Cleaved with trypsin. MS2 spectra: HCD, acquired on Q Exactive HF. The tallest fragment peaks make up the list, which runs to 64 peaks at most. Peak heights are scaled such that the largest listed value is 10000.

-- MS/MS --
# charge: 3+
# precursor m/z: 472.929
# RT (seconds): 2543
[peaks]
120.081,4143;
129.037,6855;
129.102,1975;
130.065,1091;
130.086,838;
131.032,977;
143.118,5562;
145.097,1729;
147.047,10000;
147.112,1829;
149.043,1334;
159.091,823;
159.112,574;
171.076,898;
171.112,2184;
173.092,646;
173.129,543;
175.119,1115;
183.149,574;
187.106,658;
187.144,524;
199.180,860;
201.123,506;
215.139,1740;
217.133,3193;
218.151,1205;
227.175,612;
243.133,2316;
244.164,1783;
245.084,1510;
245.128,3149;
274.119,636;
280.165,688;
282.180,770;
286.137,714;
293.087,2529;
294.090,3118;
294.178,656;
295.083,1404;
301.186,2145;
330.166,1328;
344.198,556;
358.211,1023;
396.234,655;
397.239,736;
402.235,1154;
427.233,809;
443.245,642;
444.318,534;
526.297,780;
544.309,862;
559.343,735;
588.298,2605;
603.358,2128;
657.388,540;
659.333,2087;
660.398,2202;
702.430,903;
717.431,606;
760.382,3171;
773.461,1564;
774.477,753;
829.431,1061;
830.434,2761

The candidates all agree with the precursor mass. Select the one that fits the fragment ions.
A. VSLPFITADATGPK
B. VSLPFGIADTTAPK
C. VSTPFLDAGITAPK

Chosen: A (VSLPFITADATGPK).

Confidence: 0.99
Interpreted peaks: 120.081 -> imm. F, 129.102 -> y1-H2O, 130.086 -> y1-NH3, 147.112 -> y1, 159.112 -> a2, 187.106 -> b2, 244.164 -> y2, 282.180 -> b3-H2O, 286.137 -> y6-NH3++, 301.186 -> y3, 330.166 -> y7++, 358.211 -> internal LPF, 397.239 -> b4, 402.235 -> y4, 526.297 -> b5-H2O, 544.309 -> b5, 588.298 -> y6, 657.388 -> b6, 659.333 -> y7, 760.382 -> y8